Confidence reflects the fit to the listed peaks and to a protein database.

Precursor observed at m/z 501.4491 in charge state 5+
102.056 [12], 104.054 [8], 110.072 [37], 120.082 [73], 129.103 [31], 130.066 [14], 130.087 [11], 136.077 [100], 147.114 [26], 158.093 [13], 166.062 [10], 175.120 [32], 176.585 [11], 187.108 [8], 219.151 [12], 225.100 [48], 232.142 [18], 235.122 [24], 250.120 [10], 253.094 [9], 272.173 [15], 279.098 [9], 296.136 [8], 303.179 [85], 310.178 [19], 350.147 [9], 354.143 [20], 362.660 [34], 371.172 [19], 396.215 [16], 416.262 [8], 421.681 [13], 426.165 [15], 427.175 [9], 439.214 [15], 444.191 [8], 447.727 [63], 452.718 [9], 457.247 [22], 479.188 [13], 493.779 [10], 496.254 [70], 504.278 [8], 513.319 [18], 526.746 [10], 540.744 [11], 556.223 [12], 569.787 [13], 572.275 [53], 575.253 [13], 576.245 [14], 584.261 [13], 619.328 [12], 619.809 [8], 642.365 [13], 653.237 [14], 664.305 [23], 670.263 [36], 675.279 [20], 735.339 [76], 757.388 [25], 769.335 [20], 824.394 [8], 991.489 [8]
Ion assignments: 102.056 [imm. E] | 110.072 [imm. H] | 120.082 [imm. F] | 136.077 [imm. Y] | 158.093 [y1-NH3] | 175.120 [y1] | 187.108 [int SV] | 225.100 [b2] | 232.142 [y2] | 235.122 [int PH] | 253.094 [int HD] | 303.179 [y3] | 350.147 [int PHD] | 354.143 [b3] | 416.262 [y4] | 439.214 [y8-NH3++] | 447.727 [y8++] | 479.188 [int PHDE] | 496.254 [y9++] | 513.319 [y5] | 540.744 [b9++] | 569.787 [y10++] | 575.253 [b10-H2O++] | 576.245 [int PHDEP] | 584.261 [b10++] | 619.328 [y11++] | 642.365 [y6] | 664.305 [b17+++] | 675.279 [b6] | 757.388 [y7]
Peptide call: SHESYAKNYSVVFPHDEPLAGR (0.99)
Mods: none
Calculated monoisotopic mass: 2502.1928 Da
Bonds covered: 16 of 21
From protein: Sarcosine dehydrogenase, mitochondrial (SARDH, Q9UL12)
Protein positions: 460-481

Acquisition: Derived from Homo sapiens. Experimental condition: method: Q Exactive, LC-MS/MS. The peptides come from proteins digested with trypsin. Fragmentation | HCD.